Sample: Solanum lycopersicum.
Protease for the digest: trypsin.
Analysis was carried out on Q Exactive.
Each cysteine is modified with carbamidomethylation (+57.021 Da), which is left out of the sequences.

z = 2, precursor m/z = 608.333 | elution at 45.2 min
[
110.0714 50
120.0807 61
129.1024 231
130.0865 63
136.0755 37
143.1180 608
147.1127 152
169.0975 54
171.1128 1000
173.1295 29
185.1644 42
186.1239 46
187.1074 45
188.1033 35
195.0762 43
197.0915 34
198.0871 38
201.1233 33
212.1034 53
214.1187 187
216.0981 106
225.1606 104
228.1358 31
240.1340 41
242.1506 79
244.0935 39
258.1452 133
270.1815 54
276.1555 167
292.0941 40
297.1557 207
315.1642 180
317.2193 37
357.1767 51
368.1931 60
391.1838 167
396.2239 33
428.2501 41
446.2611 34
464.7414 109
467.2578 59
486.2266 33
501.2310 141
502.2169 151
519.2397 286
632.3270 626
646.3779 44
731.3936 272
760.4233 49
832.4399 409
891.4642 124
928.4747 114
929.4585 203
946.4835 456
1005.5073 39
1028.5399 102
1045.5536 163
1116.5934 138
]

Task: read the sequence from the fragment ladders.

Precursor m/z 608.333 at 2+ works out to 1214.651 Da neutral mass.

We read the y series from the C-terminus, starting from water plus a proton (19.018):
y1 147.1127: +128.0949 = K
y2 276.1555: +129.0428 = E
y3 391.1838: +115.0283 = D
y4 519.2397: +128.0559 = Q
y5 632.3270: +113.0873 = L/I
y6 731.3936: +99.0666 = V
y7 832.4399: +101.0463 = T
y8 946.4835: +114.0436 = N
y9 1045.5536: +99.0701 = V
y10 1116.5934: +71.0398 = A
Between the last y ion and the whole peptide (MH+): 99.07 = V

Starting from a proton (1.007), the b series reads from the N-terminus:
b2 171.1128: +170.1055 = maybe A + V, or G + L/I; order not shown
b3 270.1815: +99.0687 = V

The matched peptide is VAVNTVIQDEK, calculated mass 1214.651 Da. The mass differences alone cannot distinguish L from I.

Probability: 99%
Fragment annotation: 147.11 y1; 276.16 y2; 391.18 y3; 519.24 y4; 632.33 y5; 731.39 y6; 832.44 y7; 946.48 y8; 1045.55 y9; 1116.59 y10; 171.11 b2; 270.18 b3; 129.10 y1-H2O; 130.09 y1-NH3; 258.15 y2-H2O; 501.23 y4-H2O; 502.22 y4-NH3; 928.47 y8-H2O; 929.46 y8-NH3; 464.74 y8-H2O(2+); 467.26 b5-H2O; 143.12 a2; 173.13 internal TV-CO; 186.12 internal VN-CO; 188.10 internal NT-CO; 198.09 internal NT-H2O; 201.12 internal TV; 214.12 internal VN; 216.10 internal NT; 242.15 internal IQ; 244.09 internal QD; 297.16 internal VNT-H2O; 315.16 internal VNT; 357.18 internal IQD; 428.25 internal NTVI